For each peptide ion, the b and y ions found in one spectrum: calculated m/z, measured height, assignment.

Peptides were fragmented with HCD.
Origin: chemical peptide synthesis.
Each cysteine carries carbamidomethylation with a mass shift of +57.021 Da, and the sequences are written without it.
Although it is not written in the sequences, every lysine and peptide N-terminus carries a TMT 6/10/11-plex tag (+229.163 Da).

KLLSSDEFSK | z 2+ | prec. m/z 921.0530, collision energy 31
MZ 376.276 INT 40 = y1
MZ 463.308 INT 29 = y2
MZ 551.847 INT 7 = b6++
MZ 587.428 INT 64 = b1
MZ 610.376 INT 38 = y3
MZ 616.369 INT 6 = b7++
MZ 689.903 INT 3 = b8++
MZ 700.512 INT 39 = b2
MZ 733.419 INT 4 = b9++
MZ 739.419 INT 100 = y4
MZ 854.446 INT 9 = y5
MZ 900.628 INT 21 = b4
MZ 941.478 INT 22 = y6
MZ 987.660 INT 7 = b5
MZ 1028.510 INT 52 = y7
MZ 1102.687 INT 100 = b6
MZ 1141.594 INT 36 = y8
MZ 1231.730 INT 32 = b7
MZ 1254.678 INT 55 = y9
MZ 1378.798 INT 19 = b8
MZ 1465.830 INT 13 = b9

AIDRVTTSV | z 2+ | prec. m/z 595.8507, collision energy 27
MZ 118.086 INT 6 = y1
MZ 205.118 INT 44 = y2
MZ 301.207 INT 36 = b1
MZ 306.166 INT 19 = y3
MZ 343.213 INT 40 = b4++
MZ 392.748 INT 18 = b5++
MZ 407.214 INT 5 = y4
MZ 414.291 INT 13 = b2
MZ 443.271 INT 18 = b6++
MZ 493.795 INT 41 = b7++
MZ 529.318 INT 100 = b3
MZ 537.311 INT 81 = b8++
MZ 662.383 INT 65 = y6
MZ 777.410 INT 6 = y7
MZ 890.494 INT 13 = y8

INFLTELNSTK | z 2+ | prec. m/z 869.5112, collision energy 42
MZ 343.254 INT 82 = b1
MZ 376.276 INT 65 = y1
MZ 457.297 INT 100 = b2
MZ 477.323 INT 35 = y2
MZ 564.355 INT 38 = y3
MZ 604.366 INT 75 = b3
MZ 678.398 INT 36 = y4
MZ 717.450 INT 36 = b4
MZ 791.482 INT 25 = y5
MZ 818.497 INT 23 = b5
MZ 920.525 INT 17 = y6
MZ 947.540 INT 32 = b6
MZ 1021.573 INT 18 = y7
MZ 1060.624 INT 9 = b7
MZ 1134.657 INT 7 = y8
MZ 1174.667 INT 7 = b8
MZ 1261.699 INT 3 = b9
MZ 1281.725 INT 3 = y9
MZ 1362.747 INT 1 = b10
MZ 1395.768 INT 6 = y10